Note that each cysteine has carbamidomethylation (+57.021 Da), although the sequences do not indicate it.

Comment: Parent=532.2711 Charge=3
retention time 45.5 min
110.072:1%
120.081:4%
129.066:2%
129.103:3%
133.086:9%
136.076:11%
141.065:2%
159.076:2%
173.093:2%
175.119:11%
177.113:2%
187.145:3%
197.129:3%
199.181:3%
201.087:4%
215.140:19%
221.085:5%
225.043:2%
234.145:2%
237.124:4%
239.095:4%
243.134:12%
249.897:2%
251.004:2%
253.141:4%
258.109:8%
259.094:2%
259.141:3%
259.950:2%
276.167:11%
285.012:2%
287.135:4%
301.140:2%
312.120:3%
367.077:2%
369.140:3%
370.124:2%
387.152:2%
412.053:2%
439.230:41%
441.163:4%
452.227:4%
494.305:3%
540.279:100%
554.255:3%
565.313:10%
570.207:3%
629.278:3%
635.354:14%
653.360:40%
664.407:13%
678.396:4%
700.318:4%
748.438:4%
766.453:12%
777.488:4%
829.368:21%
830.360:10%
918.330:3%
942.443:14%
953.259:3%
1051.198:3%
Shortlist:
  LEQEEAELLTYTR 99%
Chemical formula: C69H111N17O26 | Matched intensity: 66% | Bond coverage: 9 of 12 | Protein's organism: Homo sapiens | Neutral mass: 1593.791 Da
Interpreted peaks:
m/z 175.119: y1
m/z 276.167: y2
m/z 439.230: y3
m/z 540.279: y4
m/z 653.360: y5
m/z 766.453: y6
m/z 243.134: b2
m/z 629.278: b5
m/z 700.318: b6
m/z 942.443: b8
m/z 259.141: y2-NH3
m/z 635.354: y5-H2O
m/z 748.438: y6-H2O
m/z 215.140: a2
m/z 173.093: internal-EA-CO
m/z 201.087: internal-EA
m/z 258.109: internal-EQ
m/z 259.094: internal-EE
m/z 369.140: internal-EQE-H2O
m/z 387.152: internal-EQE
m/z 136.076: imm Y

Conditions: The biological material was derived from Homo sapiens. Digestion of the proteins employed trypsin. Fragment ions were generated by HCD.